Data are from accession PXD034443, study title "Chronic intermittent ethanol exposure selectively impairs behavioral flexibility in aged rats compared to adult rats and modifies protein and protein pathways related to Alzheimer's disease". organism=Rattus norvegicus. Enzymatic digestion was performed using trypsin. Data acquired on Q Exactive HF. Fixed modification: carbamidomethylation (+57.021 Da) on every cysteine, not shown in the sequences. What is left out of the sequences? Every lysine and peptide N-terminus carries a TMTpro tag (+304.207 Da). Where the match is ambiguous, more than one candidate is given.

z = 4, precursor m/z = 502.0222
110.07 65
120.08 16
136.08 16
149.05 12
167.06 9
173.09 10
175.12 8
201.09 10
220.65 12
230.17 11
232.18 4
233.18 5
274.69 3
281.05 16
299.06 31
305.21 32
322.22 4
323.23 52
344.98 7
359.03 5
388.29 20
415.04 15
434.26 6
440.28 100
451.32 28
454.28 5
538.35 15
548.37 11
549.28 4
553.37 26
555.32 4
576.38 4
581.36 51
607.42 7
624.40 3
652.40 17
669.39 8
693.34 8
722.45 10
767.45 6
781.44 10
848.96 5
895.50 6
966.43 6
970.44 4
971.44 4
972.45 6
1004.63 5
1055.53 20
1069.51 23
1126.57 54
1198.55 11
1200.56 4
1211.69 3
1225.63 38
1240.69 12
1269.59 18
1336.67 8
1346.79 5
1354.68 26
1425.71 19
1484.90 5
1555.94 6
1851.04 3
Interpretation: YLAEVACGDDRK
Reliability: almost certain, 99%
Formula: C74[13C]14H143N19[15N]4O27S; Share of listed intensity explained: 31%; Cleavages seen: 6 of 11; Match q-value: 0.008; Protein's organism: Rattus norvegicus; Residues the ladder does not order: Y1-L2, V5-D9
Interpreted peaks: 136.08: imm(Y) | 305.21: tag ion | 440.28: a1 | 451.32: y1 | 553.37: a2 | 581.36: b2 | 607.42: y2 | 624.40: a3 | 652.40: b3 | 722.45: y3 | 781.44: b4